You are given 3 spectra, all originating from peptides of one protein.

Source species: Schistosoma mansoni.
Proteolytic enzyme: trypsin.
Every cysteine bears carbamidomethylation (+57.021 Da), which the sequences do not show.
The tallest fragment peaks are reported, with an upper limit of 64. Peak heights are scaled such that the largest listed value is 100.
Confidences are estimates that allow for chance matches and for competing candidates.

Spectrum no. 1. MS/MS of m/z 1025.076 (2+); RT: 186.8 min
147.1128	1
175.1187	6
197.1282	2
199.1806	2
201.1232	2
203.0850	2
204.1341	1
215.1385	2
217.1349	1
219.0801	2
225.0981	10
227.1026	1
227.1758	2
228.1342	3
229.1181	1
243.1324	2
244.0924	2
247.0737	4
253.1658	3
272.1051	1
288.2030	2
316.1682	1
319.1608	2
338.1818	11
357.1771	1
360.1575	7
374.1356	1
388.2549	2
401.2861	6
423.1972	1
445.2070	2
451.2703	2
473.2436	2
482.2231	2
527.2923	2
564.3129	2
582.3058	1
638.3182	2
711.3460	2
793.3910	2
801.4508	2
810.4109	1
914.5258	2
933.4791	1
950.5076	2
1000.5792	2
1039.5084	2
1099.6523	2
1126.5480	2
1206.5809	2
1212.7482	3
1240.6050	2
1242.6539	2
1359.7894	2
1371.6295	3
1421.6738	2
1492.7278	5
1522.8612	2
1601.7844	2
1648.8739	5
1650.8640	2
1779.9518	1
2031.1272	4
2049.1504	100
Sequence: LRQEYFLVAATLQDIIR, 0.99
Annotated peaks: {"precursor": 2049.1504, "y1": 175.1187, "y3": 401.2861, "b14": 1648.8739, "b2-NH3": 253.1658, "y12": 1359.7894, "y9": 1000.5792, "b7": 950.5076, "y10": 1099.6523, "y13": 1522.8612, "b4": 527.2923, "y2": 288.2030, "b7-NH3": 933.4791, "y15": 1779.9518}

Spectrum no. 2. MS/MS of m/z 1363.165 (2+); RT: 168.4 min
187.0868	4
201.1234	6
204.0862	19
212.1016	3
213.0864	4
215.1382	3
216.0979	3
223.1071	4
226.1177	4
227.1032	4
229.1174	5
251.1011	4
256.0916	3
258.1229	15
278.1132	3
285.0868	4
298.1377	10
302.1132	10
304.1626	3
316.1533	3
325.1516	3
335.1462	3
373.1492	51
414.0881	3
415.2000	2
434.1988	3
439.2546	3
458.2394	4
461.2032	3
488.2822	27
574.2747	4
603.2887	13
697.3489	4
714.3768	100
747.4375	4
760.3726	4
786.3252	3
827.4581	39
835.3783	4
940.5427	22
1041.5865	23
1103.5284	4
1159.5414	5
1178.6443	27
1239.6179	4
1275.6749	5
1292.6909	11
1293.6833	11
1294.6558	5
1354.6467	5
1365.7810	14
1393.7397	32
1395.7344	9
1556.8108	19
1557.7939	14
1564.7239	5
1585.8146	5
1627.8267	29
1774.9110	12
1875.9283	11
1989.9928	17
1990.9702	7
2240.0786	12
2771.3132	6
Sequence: AWDISYNTFAYTNHTILPEALER, 0.99
Annotated peaks: {"y6": 714.3768, "b3": 373.1492, "y7": 827.4581, "y12": 1393.7397, "y14": 1627.8267, "y10": 1178.6443, "y4": 488.2822, "y9": 1041.5865, "y8": 940.5427, "y13": 1556.8108, "y17": 1989.9928, "b2": 258.1229, "y15": 1774.9110, "y19": 2240.0786, "y11 isotope": 1293.6833, "y16": 1875.9283, "y11": 1292.6909, "int. WD": 302.1132, "int. PEA": 298.1377, "int. IS": 201.1234, "int. DI": 229.1174, "y11-NH3": 1275.6749, "precursor-NH3²⁺": 1354.6467, "y6-NH3": 697.3489, "int. PE": 227.1032, "int. SY-CO": 223.1071, "int. SY": 251.1011, "int. YN": 278.1132, "int. NT": 216.0979, "y2": 304.1626, "int. NTFA": 434.1988, "int. TI": 215.1382}

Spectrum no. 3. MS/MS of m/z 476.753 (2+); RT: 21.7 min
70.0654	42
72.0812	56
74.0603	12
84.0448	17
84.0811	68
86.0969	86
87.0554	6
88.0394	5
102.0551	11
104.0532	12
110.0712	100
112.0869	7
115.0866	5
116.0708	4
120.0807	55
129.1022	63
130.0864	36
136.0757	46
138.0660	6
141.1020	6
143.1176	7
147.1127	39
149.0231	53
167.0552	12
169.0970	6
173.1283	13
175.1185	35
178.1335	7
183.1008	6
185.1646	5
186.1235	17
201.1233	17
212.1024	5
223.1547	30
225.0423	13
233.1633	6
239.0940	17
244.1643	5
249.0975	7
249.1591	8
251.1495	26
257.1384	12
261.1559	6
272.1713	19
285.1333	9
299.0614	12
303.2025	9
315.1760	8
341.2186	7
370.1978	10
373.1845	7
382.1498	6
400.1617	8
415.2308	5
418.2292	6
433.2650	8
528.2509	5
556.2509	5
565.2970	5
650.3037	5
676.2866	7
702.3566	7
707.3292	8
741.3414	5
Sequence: HLHFDGVK, 0.99
Annotated peaks: {"imm. H": 110.0712, "imm. L/I": 86.0969, "imm. K-NH3": 84.0811, "y1-H2O": 129.1022, "imm. V": 72.0812, "imm. F": 120.0807, "y1": 147.1127, "y1-NH3": 130.0864, "a2": 223.1547, "b2": 251.1495, "int. HF-CO": 257.1384, "b3-H2O": 370.1978, "y3": 303.2025, "int. HF": 285.1333, "b6": 707.3292, "int. HFD": 400.1617, "y6": 702.3566, "y4": 418.2292, "y5": 565.2970, "b5": 650.3037, "imm. D": 88.0394}

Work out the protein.
Alpha-1,4 glucan phosphorylase (A0A3Q0KNL7).

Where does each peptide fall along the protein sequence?
HLHFDGVK (32-39), LRQEYFLVAATLQDIIR (292-308), AWDISYNTFAYTNHTILPEALER (358-380).

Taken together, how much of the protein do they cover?
The sequence coverage is 48 of 841 residues, equal to 6%.